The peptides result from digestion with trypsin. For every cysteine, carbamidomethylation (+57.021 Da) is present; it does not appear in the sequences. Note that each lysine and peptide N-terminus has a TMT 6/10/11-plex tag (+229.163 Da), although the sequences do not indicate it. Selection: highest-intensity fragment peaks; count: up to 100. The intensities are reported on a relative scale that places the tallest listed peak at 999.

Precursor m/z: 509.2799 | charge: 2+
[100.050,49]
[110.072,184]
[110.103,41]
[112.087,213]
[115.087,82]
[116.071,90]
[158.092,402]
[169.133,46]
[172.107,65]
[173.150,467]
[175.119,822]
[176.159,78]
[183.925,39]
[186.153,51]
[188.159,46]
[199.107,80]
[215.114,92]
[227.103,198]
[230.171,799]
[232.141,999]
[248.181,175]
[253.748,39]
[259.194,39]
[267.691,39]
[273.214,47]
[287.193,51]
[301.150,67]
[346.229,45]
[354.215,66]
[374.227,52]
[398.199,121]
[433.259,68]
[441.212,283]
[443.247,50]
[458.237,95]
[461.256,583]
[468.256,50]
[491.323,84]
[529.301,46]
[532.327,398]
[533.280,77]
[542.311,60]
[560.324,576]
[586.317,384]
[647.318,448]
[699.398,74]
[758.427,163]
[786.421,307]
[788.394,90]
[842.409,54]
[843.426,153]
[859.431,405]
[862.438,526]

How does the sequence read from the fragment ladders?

The 2+ precursor at m/z 509.2799 corresponds to a neutral mass of 1016.545 Da.

y series read C-terminus first; origin at water plus a proton (19.018):
y1 175.119: +156.101 = R
y2 232.141: +57.022 = G
y4 458.237: +226.096 = a gap that could be E + P
MH+ exceeds the last y ion by 559.32, corresponding to a stretch of undetermined residues

b series | from N-terminus | start H+ (1.007):
b1 287.193: +286.186 = G with the terminal +229.16
b2 374.227: +87.034 = S
b3 461.256: +87.029 = S
b4 560.324: +99.068 = V
b6 786.421: +226.097 = a gap that could be E + P
What remains between the final b ion and the whole peptide (MH+, less water)? 213.12 = a gap that could be G + R, or N + V

Reading, N- to C-terminus: GSSV{226.097}GR (unresolved stretches are given as masses).

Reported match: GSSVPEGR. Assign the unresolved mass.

Gap 226.097 -> PE (226.095)
Peptide mass: 1016.545 Da (calculated).

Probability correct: 99%
Explained peaks:
| m/z | ion |
|---|---|
| 112.087 | imm R-NH3 |
| 158.092 | y1-NH3 |
| 175.119 | y1 |
| 199.107 | PE-CO internal |
| 215.114 | y2-NH3 |
| 227.103 | PE internal |
| 230.171 | cleaved tag |
| 232.141 | y2 |
| 259.194 | a1 |
| 287.193 | b1 |
| 346.229 | a2 |
| 374.227 | b2 |
| 433.259 | a3 |
| 441.212 | y4-NH3 |
| 443.247 | b3-H2O |
| 458.237 | y4 |
| 461.256 | b3 |
| 532.327 | a4 |
| 542.311 | b4-H2O |
| 560.324 | b4 |
| 758.427 | a6 |
| 786.421 | b6 |